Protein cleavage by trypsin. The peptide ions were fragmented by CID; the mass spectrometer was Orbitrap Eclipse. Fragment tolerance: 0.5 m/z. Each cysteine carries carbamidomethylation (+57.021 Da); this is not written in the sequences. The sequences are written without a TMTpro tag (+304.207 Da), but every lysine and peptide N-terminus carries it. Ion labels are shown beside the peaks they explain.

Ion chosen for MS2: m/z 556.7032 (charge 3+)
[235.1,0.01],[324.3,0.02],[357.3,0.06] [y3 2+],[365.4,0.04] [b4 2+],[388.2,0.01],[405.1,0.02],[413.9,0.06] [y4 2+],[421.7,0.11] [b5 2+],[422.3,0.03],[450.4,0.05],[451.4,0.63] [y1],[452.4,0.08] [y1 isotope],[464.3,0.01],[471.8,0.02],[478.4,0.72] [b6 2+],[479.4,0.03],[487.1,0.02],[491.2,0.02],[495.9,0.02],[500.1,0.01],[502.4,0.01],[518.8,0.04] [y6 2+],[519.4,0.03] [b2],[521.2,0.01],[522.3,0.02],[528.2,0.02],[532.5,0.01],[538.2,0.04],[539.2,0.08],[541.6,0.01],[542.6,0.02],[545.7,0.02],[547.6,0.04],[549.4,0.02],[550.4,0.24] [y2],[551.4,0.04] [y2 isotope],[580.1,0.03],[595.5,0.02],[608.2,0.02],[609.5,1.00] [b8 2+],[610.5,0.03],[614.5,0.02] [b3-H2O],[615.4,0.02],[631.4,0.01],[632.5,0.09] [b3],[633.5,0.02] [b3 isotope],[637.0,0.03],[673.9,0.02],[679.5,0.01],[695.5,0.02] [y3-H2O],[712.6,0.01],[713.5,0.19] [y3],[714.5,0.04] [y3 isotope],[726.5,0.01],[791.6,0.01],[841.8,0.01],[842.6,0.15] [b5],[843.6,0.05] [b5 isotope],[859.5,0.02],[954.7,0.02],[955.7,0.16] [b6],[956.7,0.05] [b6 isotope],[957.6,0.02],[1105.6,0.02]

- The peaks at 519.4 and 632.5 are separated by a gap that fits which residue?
  The separation is 113.1, consistent with leucine or isoleucine (L/I) at residue mass 113.1.

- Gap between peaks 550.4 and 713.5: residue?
  A gap of 163.1 fits tyrosine (Y), residue mass 163.1.

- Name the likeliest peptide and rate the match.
  LTIPILYVK (confidence 99%)

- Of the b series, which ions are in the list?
  b2, b3, b4, b5, b6 and b8.

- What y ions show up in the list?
  y1, y2, y3, y4 and y6.

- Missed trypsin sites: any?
  Missed sites: 0.

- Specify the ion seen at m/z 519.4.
  At m/z 519.4 the ion is b2, which denotes the first 2 residues (LT), charge 1+.